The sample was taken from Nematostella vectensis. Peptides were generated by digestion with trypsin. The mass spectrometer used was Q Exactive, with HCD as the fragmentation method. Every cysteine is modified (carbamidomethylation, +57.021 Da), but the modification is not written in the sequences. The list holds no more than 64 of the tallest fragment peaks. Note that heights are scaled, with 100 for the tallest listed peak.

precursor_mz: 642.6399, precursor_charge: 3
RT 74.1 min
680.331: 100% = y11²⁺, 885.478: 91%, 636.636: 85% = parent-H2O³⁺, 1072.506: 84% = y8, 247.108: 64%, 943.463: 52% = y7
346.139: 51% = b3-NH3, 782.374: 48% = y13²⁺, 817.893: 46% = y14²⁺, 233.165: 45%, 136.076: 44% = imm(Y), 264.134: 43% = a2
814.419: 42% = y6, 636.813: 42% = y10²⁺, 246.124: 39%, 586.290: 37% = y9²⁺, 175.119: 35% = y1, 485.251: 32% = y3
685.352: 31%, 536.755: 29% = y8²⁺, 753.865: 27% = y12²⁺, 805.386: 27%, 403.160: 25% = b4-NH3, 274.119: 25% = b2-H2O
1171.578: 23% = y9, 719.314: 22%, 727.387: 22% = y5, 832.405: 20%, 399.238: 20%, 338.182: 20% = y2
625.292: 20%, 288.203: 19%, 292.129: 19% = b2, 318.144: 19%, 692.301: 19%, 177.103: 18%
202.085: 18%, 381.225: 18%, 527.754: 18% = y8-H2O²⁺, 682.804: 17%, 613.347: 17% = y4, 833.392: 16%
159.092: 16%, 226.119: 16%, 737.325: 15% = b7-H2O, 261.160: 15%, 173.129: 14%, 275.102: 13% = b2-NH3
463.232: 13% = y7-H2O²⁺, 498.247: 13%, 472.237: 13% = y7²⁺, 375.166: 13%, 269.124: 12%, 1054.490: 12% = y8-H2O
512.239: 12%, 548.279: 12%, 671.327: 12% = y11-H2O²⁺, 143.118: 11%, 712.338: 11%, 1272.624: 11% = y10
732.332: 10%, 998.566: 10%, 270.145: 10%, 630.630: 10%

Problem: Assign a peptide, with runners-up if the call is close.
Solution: QYAGFSTVEESNKFYR [firm]

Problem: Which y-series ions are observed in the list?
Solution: y1, y2, y3, y4, y5, y6, y7, y8, y9, y10, y11, y12, y13 and y14.

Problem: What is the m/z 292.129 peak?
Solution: The signal at m/z 292.129 is annotated b2: the first 2 residues (QY), charge 1+.